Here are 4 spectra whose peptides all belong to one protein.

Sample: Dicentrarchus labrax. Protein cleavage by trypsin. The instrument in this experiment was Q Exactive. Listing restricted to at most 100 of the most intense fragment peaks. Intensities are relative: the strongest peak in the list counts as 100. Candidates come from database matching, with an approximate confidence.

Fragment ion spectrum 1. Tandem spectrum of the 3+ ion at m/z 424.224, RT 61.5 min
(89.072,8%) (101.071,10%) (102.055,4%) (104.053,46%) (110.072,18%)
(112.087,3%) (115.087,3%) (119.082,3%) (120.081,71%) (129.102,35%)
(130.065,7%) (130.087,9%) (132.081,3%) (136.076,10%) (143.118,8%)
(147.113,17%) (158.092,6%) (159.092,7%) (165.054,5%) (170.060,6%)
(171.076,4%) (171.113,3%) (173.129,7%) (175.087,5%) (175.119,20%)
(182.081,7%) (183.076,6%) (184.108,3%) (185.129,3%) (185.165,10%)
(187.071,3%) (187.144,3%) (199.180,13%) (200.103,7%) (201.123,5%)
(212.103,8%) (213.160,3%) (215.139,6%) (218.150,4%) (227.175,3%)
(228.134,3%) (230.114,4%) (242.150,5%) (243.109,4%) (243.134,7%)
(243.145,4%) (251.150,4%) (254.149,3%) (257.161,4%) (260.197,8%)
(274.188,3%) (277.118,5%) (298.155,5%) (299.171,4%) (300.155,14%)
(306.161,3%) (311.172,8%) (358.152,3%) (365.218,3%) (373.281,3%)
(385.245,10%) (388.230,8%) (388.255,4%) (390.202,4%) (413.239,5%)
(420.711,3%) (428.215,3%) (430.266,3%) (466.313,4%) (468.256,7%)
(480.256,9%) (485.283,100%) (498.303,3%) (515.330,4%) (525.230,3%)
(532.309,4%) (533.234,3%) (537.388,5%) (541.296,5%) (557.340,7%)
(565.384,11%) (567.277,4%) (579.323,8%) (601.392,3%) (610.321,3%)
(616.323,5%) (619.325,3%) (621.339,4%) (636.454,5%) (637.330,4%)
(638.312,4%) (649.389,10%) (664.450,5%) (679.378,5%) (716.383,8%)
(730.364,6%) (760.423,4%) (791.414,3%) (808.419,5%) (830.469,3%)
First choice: IEGIQNMPNVR
Chance of being right: 0.99
Assignments: {"imm(Q)": 101.071, "imm(E)": 102.055, "imm(M)": 104.053, "imm(R-17)": 112.087, "y(1)-17": 158.092, "y(1)": 175.119, "a(2)": 215.139, "b(2)": 243.134, "y(4)(2+)": 243.145, "y(2)-17": 257.161, "y(2)": 274.188, "internal GIQ": 299.171, "b(3)": 300.155, "internal PNV": 311.172, "a(4)": 385.245, "y(3)": 388.230, "b(4)": 413.239, "internal EGIQ": 428.215, "y(4)-17": 468.256, "y(4)": 485.283, "b(5)": 541.296, "y(5)": 616.323, "b(6)-18": 637.330, "b(6)-17": 638.312, "y(6)": 730.364}

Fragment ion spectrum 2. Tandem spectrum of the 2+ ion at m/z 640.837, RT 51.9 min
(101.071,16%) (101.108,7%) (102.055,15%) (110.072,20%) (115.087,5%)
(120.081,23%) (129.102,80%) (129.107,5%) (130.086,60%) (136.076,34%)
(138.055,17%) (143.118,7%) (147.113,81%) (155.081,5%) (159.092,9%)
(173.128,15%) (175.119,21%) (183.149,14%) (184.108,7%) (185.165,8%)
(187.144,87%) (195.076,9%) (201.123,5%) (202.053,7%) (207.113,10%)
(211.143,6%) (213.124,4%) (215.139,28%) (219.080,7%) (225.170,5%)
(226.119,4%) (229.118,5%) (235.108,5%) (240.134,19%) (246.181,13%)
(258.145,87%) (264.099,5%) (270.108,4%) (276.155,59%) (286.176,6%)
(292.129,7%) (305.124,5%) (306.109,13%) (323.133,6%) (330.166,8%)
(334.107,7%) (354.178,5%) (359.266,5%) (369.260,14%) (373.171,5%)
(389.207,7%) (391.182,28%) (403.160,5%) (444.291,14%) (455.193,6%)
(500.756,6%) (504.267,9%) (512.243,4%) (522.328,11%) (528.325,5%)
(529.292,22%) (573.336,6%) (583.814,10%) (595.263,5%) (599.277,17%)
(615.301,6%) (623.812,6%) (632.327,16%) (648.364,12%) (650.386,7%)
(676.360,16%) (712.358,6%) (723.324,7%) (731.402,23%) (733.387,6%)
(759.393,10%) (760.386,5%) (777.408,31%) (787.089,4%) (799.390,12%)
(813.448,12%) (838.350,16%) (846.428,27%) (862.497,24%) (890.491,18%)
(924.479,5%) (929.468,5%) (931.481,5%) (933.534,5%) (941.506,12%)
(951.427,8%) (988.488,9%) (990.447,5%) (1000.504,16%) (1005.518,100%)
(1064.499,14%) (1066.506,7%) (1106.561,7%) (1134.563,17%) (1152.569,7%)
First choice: RIVC(cam)FTIDEK
Chance of being right: 0.99
Assignments: {"imm(K)": 101.108, "imm(E)": 102.055, "imm(F)": 120.081, "y(1)-18": 129.102, "y(1)-17": 130.086, "y(1)": 147.113, "internal TI-28": 187.144, "internal ID-28": 201.123, "internal TI": 215.139, "internal ID": 229.118, "y(2)-18": 258.145, "y(2)": 276.155, "internal TID": 330.166, "b(3)": 369.260, "y(3)-18": 373.171, "b(6)(2+)": 389.207, "y(3)": 391.182, "y(4)": 504.267, "b(4)": 529.292, "prec-17(2+)": 632.327, "a(5)": 648.364, "b(5)": 676.360, "b(6)-18": 759.393, "b(6)-17": 760.386, "b(6)": 777.408, "a(7)": 862.497, "b(7)": 890.491, "b(8)-17": 988.488, "b(8)": 1005.518, "y(9)-18": 1106.561, "b(9)": 1134.563}

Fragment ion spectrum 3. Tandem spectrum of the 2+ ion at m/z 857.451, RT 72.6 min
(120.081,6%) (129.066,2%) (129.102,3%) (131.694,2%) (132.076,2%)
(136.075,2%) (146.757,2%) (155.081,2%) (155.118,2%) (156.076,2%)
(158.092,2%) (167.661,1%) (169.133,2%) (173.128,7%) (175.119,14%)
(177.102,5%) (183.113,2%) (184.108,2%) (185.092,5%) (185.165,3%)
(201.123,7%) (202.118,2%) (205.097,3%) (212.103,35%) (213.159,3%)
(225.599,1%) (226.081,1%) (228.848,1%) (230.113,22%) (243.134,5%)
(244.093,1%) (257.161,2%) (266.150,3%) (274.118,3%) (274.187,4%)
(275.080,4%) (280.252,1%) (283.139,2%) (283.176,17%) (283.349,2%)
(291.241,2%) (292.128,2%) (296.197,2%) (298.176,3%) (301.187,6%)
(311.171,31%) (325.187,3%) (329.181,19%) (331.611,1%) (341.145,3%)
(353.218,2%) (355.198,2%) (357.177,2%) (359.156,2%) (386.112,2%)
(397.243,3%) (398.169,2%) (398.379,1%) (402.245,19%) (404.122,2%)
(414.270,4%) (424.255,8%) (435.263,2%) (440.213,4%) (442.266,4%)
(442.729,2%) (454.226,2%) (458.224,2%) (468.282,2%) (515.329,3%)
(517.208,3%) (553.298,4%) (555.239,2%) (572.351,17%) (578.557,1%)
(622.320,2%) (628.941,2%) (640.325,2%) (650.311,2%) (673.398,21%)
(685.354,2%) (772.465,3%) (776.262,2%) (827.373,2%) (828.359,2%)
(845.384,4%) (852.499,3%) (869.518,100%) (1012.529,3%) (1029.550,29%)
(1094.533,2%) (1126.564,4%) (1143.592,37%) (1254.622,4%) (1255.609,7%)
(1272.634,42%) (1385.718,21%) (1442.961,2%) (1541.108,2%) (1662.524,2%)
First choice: GATVIENC(cam)PVTGIQVR
Chance of being right: 0.99
Assignments: {"b(2)": 129.066, "y(1)-17": 158.092, "internal TV-28": 173.128, "y(1)": 175.119, "internal TV-18": 183.113, "internal VI-28": 185.165, "internal TV": 201.123, "a(3)": 202.118, "b(3)-18": 212.103, "internal VI": 213.159, "internal EN-18": 226.081, "b(3)": 230.113, "internal IE": 243.134, "internal EN": 244.093, "y(2)-17": 257.161, "y(2)": 274.187, "internal NC(cam)": 275.080, "internal PVT": 298.176, "a(4)": 301.187, "b(4)-18": 311.171, "b(4)": 329.181, "internal PVTG": 355.198, "internal IEN": 357.177, "internal ENC(cam)-18": 386.112, "y(3)": 402.245, "internal ENC(cam)": 404.122, "a(5)": 414.270, "b(5)-18": 424.255, "y(8)(2+)": 435.263, "b(5)": 442.266, "internal PVTGI": 468.282, "y(4)": 515.329, "internal IENC(cam)": 517.208, "b(6)-18": 553.298, "y(5)": 572.351, "y(6)": 673.398, "b(7)": 685.354, "y(7)": 772.465, "b(8)-18": 827.373, "b(8)-17": 828.359, "b(8)": 845.384, "y(8)-17": 852.499, "y(8)": 869.518, "y(9)-17": 1012.529, "y(9)": 1029.550, "y(10)-17": 1126.564, "y(10)": 1143.592, "y(11)-18": 1254.622, "y(11)-17": 1255.609, "y(11)": 1272.634, "y(12)": 1385.718}

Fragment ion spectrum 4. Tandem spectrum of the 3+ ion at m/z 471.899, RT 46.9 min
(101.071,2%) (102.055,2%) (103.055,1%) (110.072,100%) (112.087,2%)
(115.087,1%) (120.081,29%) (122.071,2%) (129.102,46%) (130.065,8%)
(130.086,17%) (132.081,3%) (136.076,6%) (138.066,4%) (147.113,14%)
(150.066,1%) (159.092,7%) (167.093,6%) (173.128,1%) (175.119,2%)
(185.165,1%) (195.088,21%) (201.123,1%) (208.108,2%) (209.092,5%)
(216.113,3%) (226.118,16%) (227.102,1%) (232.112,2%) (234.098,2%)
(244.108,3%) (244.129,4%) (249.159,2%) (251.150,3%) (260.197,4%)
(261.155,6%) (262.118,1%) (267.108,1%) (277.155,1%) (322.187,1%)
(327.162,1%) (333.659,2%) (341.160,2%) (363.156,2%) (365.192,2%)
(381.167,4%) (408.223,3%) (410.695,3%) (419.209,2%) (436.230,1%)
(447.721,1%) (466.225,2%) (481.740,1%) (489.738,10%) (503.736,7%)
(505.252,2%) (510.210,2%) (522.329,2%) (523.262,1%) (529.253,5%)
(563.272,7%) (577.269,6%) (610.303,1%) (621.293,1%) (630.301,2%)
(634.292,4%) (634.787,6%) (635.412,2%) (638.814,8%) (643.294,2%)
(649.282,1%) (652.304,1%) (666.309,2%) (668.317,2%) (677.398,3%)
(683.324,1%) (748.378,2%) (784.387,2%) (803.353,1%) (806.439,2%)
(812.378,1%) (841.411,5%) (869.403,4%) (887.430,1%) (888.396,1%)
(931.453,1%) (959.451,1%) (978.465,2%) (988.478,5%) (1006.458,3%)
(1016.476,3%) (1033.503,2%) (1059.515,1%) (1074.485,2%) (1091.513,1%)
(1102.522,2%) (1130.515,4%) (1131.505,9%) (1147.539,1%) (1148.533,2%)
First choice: HGWERPGWFNK
Chance of being right: 0.99
Assignments: {"imm(E)": 102.055, "imm(H)": 110.072, "imm(R-17)": 112.087, "imm(F)": 120.081, "y(1)-18": 129.102, "y(1)-17": 130.086, "y(1)": 147.113, "imm(W)": 159.092, "a(2)": 167.093, "b(2)": 195.088, "internal GW-28": 216.113, "internal GW": 244.108, "y(2)-17": 244.129, "y(2)": 261.155, "internal FN": 262.118, "b(5)(2+)": 333.659, "internal PGW": 341.160, "b(3)-18": 363.156, "b(3)": 381.167, "y(3)": 408.223, "b(7)(2+)": 410.695, "prec-17(3+)": 466.225, "b(8)(2+)": 503.736, "b(4)": 510.210, "internal GWER": 529.253, "b(9)(2+)": 577.269, "y(9)(2+)": 610.303, "y(10)-17(2+)": 630.301, "b(10)(2+)": 634.292, "y(10)(2+)": 638.814, "b(5)-17": 649.282, "b(5)": 666.309, "y(6)": 748.378, "b(7)-17": 803.353, "a(8)": 978.465, "b(8)": 1006.458}

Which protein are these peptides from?
Sarcosine dehydrogenase, mitochondrial (sardh, A0A8C4NZ72).

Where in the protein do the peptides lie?
GATVIENCPVTGIQVR (225-240), IEGIQNMPNVR (298-308), HGWERPGWFNK (500-510), RIVCFTIDEK (821-830).

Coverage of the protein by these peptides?
48/916 residues (5%).